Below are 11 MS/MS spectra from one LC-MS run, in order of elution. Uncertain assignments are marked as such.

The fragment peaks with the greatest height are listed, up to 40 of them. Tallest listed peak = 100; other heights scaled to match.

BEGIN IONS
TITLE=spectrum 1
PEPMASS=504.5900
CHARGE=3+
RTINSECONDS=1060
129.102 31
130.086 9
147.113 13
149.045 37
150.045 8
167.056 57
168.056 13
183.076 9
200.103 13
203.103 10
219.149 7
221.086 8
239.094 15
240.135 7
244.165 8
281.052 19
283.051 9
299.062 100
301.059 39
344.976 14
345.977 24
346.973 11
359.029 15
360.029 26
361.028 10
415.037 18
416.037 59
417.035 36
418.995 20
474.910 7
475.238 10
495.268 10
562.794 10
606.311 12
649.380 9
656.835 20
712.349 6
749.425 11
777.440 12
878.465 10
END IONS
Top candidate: AQTSHANLRADAEK
Probability correct: 0.90
PTMs: none
Calculated monoisotopic mass: 1510.7488 Da
Peak identities: y1-18 = 129.102, y1-17 = 130.086, y1 = 147.113, b2-17 = 183.076, b2 = 200.103, y10^2 = 562.794, y11^2 = 606.311, y12^2 = 656.835, y13-17^2 = 712.349

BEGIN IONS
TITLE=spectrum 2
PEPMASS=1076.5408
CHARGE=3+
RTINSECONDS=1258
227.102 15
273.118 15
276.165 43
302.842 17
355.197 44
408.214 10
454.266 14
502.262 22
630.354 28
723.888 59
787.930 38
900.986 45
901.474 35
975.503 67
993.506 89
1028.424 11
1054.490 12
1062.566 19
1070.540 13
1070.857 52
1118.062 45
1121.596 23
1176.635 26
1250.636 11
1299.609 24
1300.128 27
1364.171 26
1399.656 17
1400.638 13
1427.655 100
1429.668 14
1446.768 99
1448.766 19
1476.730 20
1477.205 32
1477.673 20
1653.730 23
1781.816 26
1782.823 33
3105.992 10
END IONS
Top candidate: SNAVSPTRNEENGAPEKPVEKPHEKPETR
Probability correct: 0.90
PTMs: none
Calculated monoisotopic mass: 3226.5967 Da
Peak identities: int(PE) = 227.102, b3 = 273.118, y2 = 276.165, int(PEK) = 355.197, int(EKPV) = 454.266, y4 = 502.262, y5 = 630.354, y12^2 = 723.888, y13^2 = 787.930, y15^2 = 900.986, y8-18 = 975.503, y8 = 993.506, precursor-18^3 = 1070.540, precursor-17^3 = 1070.857, b21^2 = 1118.062, y9 = 1121.596, y10 = 1250.636, b12 = 1299.609, a14 = 1399.656, b14 = 1427.655, y12 = 1446.768, b27^2 = 1476.730, b16 = 1653.730, b17 = 1781.816, b17 13C = 1782.823

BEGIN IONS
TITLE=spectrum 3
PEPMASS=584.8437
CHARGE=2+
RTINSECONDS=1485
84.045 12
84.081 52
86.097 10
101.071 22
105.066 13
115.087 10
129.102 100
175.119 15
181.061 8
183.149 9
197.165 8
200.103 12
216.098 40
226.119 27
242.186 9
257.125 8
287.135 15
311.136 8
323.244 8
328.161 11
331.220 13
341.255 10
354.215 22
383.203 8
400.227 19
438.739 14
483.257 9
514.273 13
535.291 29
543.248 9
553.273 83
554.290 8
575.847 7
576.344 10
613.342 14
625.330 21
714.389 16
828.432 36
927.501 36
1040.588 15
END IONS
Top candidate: KLVNTVNPGAR
Probability correct: 0.99
PTMs: none
Calculated monoisotopic mass: 1167.6724 Da
Peak identities: immonium K-17 = 84.081, immonium L/I = 86.097, y1 = 175.119, int(PGA) = 226.119, b2 = 242.186, b3-18 = 323.244, b3 = 341.255, y4-17 = 383.203, y4 = 400.227, y5 = 514.273, y6 = 613.342, y7 = 714.389, y8 = 828.432, y9 = 927.501, y10 = 1040.588

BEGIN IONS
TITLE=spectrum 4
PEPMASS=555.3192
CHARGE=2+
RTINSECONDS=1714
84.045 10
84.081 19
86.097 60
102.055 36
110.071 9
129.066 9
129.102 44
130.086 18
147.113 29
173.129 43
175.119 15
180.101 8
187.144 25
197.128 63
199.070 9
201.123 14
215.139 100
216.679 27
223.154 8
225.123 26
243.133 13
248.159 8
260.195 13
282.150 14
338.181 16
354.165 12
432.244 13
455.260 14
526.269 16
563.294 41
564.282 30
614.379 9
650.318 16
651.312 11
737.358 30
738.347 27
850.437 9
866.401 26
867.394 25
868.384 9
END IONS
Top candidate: SLGTHSPAVLK
Probability correct: 0.90
PTMs: none
Calculated monoisotopic mass: 1108.6241 Da
Peak identities: immonium K-17 = 84.081, immonium L/I = 86.097, immonium H = 110.071, y1-18 = 129.102, y1-17 = 130.086, y1 = 147.113, a2 = 173.129, b2 = 201.123, y2 = 260.195, y9^2 = 455.260, y6 = 614.379, b9 = 850.437
Apparently also in the isolation window: EIESSPQYR, charge 2, m/z 554.77; its peaks: y1 = 175.119, b2 = 243.133, y2 = 338.181, y4 = 563.294, y5 = 650.318, y6 = 737.358, y7 = 866.401

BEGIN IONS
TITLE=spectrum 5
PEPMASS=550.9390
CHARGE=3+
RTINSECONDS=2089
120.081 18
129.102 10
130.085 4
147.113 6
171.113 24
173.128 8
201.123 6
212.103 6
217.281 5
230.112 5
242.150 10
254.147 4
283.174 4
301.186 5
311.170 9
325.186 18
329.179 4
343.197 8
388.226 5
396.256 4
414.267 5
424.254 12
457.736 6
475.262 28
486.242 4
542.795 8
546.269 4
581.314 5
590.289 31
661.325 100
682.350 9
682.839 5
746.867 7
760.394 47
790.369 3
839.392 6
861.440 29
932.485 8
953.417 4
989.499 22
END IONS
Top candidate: ASESDALRSSASSLNR
Probability correct: 0.60
Peak identities: y11^2 = 581.314, y13^2 = 682.350, y14^2 = 746.867
Apparently also in the isolation window: LGATVADSGVGR, charge 2, m/z 551.80; its peaks: b2 = 171.113, b3 = 242.150, b4 = 343.197, y5 = 475.262, y6 = 590.289, y7 = 661.325, y8 = 760.394, y9 = 861.440, y10 = 932.485, y11 = 989.499

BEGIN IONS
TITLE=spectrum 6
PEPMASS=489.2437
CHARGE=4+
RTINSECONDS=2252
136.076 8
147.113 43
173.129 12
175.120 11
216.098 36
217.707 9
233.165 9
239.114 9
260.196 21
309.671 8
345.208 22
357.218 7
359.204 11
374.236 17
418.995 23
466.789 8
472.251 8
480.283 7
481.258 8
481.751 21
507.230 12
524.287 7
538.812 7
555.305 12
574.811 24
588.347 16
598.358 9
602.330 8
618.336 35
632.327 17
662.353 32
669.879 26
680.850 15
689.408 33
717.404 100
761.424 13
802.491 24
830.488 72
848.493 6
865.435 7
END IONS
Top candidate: HTGPNSPDTANDGFVRLR
Probability correct: 0.90
PTMs: none
Calculated monoisotopic mass: 1952.9453 Da
Peak identities: y1 = 175.120, b2 = 239.114, y6^2 = 374.236, b5 = 507.230, y9^2 = 524.287, y10^2 = 574.811, y11^2 = 632.327, y12^2 = 680.850

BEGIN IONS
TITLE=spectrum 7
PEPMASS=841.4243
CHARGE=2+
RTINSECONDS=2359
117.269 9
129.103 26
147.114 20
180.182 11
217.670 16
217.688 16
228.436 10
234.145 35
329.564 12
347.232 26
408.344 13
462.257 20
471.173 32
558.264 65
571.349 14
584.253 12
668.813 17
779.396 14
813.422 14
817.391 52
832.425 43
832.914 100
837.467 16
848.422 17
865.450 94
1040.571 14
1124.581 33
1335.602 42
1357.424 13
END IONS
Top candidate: QSRGEPPLPEEDLSK
Probability correct: 0.90
PTMs: none
Calculated monoisotopic mass: 1680.8319 Da
Peak identities: y1-18 = 129.103, y1 = 147.114, y2 = 234.145, y3 = 347.232, y4 = 462.257, int(PEED) = 471.173, b5 = 558.264, int(PEEDL) = 584.253, y7 = 817.391, precursor-18^2 = 832.425, precursor-17^2 = 832.914, b8-17 = 848.422, b8 = 865.450, y10 = 1124.581, b12 = 1335.602

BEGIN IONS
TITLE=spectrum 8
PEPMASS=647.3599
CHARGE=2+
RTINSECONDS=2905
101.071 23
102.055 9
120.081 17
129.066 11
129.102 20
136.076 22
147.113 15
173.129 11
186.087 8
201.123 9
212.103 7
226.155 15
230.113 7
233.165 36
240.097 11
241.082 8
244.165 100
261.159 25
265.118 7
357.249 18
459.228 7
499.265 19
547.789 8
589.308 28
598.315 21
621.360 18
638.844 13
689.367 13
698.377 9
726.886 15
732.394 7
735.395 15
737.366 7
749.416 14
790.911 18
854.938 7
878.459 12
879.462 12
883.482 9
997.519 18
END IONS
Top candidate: SLTLSFVNERK
Probability correct: 0.90
PTMs: none
Calculated monoisotopic mass: 1292.7089 Da
Peak identities: immonium E = 102.055, immonium F = 120.081, y1-18 = 129.102, y1 = 147.113, a2 = 173.129, b2 = 201.123, precursor-17^2 = 638.844, y7 = 879.462
Apparently also in the isolation window: IFLSERHNPTVTGQQEQTYLPK, charge 4, m/z 647.34; its peaks: y2 = 244.165, b2 = 261.159, y3 = 357.249, y5 = 621.360, y6 = 749.416, y7 = 878.459, b7 = 883.482, b8 = 997.519

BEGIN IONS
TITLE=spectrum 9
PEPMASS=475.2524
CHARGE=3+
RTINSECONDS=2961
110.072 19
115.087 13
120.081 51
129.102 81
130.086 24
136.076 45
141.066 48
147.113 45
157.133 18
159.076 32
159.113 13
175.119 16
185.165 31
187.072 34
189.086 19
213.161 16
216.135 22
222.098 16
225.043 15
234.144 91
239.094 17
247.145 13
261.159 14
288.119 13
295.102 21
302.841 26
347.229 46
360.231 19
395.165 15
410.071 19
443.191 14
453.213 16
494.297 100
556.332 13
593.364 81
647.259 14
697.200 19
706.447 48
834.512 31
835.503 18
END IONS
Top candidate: ADTSSQGALVFLSK
Probability correct: 0.99
PTMs: none
Calculated monoisotopic mass: 1422.7355 Da
Peak identities: immonium F = 120.081, y1-18 = 129.102, y1-17 = 130.086, y1 = 147.113, a2 = 159.076, int(LV-28) = 185.165, b2 = 187.072, int(TS) = 189.086, int(LV) = 213.161, y2-18 = 216.135, y2 = 234.144, int(VF) = 247.145, int(FL) = 261.159, b3 = 288.119, y3 = 347.229, y4 = 494.297, y5 = 593.364, b7 = 647.259, y6 = 706.447, y8 = 834.512

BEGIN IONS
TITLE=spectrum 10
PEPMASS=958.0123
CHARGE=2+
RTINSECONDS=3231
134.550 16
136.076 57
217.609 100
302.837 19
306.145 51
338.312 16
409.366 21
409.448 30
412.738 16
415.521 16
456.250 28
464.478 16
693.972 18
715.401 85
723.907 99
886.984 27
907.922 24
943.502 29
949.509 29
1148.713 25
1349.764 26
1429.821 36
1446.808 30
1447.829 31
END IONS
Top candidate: AAYYPPSQIAQLRPSPR
Probability correct: 0.90
PTMs: none
Calculated monoisotopic mass: 1914.0112 Da
Peak identities: immonium Y = 136.076, b3 = 306.145, y4 = 456.250, y13-17^2 = 715.401, y13^2 = 723.907, y15^2 = 886.984, precursor-17^2 = 949.509, y12 = 1349.764, y13 = 1446.808

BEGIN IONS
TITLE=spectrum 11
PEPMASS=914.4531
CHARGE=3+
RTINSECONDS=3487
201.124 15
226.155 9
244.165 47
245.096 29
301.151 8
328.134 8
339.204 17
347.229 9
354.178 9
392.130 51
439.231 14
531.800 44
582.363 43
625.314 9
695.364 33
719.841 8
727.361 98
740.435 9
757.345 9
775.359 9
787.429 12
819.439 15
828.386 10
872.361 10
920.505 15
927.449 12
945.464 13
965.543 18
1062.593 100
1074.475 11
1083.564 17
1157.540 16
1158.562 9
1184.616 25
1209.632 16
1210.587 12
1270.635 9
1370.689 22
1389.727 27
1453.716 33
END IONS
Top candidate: AAASAQTSSAVETLPM(+15.99)M(+15.99)PPQSAPIQPK
Probability correct: 0.90
PTMs: oxidation on M16 and oxidation on M17
Calculated monoisotopic mass: 2740.3412 Da
Peak identities: y2-18 = 226.155, y2 = 244.165, int(PM(+15.99)) = 245.096, b4 = 301.151, int(PIQ) = 339.204, b5-18 = 354.178, int(PM(+15.99)M(+15.99)) = 392.130, y10^2 = 531.800, y5 = 582.363, y13-64^2 = 695.364, y13^2 = 727.361, y7 = 740.435, b9-18 = 757.345, b9 = 775.359, b10-18 = 828.386, b11-18 = 927.449, b11 = 945.464, y9 = 965.543, y10 = 1062.593, b13-18 = 1157.540, y11 = 1209.632, b14-18 = 1270.635, y13-64 = 1389.727, y13 = 1453.716
Apparently also in the isolation window: TVAGGAWTYNTTSAVTVK, charge 2, m/z 913.97; its peaks: b2 = 201.124, y3 = 347.229, y9 = 920.505, y10 = 1083.564, y11 = 1184.616, y12 = 1370.689

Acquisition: Taxon: Mus musculus. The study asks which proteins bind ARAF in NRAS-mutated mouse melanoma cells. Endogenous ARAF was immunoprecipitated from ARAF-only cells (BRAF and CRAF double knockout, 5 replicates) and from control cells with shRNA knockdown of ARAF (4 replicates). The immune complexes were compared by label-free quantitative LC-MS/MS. The sample: strain: NRAS-mutated mouse melanoma cells; material: cultured melanoma cells; medium: HAM F-12 with 10% fetal bovine serum; extract: anti-ARAF immunoprecipitation, on-bead tryptic digest. Cleaved with trypsin. Peptides were fragmented with HCD and the spectra were recorded on Q Exactive HF-X.